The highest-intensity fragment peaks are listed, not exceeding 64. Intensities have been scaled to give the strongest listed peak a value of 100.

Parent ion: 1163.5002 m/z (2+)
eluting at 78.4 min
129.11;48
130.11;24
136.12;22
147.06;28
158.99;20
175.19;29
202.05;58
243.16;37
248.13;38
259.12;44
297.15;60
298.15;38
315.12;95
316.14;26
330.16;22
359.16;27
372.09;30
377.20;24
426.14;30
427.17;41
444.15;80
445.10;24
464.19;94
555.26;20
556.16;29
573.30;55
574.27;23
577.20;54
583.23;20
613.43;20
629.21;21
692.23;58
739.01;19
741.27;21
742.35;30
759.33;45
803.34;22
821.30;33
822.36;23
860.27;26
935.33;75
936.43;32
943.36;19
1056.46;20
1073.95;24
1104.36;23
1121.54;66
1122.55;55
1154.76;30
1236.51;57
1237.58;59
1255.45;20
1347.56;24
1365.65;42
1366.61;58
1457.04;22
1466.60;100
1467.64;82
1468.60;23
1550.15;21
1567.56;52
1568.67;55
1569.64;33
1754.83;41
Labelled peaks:
- y1-H2O, 129.11
- y1, 147.06
- W immonium, 158.99
- b2, 202.05
- y2, 248.13
- b3-H2O, 297.15
- b3, 315.12
- y3-H2O, 359.16
- y3, 377.20
- b4-H2O, 426.14
- b4-NH3, 427.17
- b4, 444.15
- b4 13C, 445.10
- y4, 464.19
- b5-H2O, 555.26
- b5-NH3, 556.16
- b5, 573.30
- b5 13C, 574.27
- y5, 577.20
- y6, 692.23
- b6-H2O, 741.27
- b6-NH3, 742.35
- b6, 759.33
- y7-H2O, 803.34
- y7, 821.30
- b7, 860.27
- y8, 935.33
- y8 13C, 936.43
- b8-H2O, 943.36
- y9-NH3, 1104.36
- y9, 1121.54
- y9 13C, 1122.55
- precursor-H2O++, 1154.76
- y10, 1236.51
- y11-H2O, 1347.56
- y11, 1365.65
- y12, 1466.60
- y12 13C, 1467.64
- y13, 1567.56
- y13 13C, 1568.67
Suggested sequence: NSLEEWTTEDWNEDLSETK
Est. probability: 0.99
Lower-ranked matches: n/a
Modified residues: none
Theoretical neutral mass: 2324.9921 Da
Observed mass: 2324.986 Da
Residues the ladder does not order: N1-S2

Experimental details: Species of origin: Xenopus laevis. Sample details: material: egg extract; extract: biotinylated H3.3 N-terminal tail peptide pull-down, streptavidin beads. The proteins had been digested by trypsin. These are HCD spectra acquired on Orbitrap Fusion. MS2 resolution: low (0.5 m/z tolerance).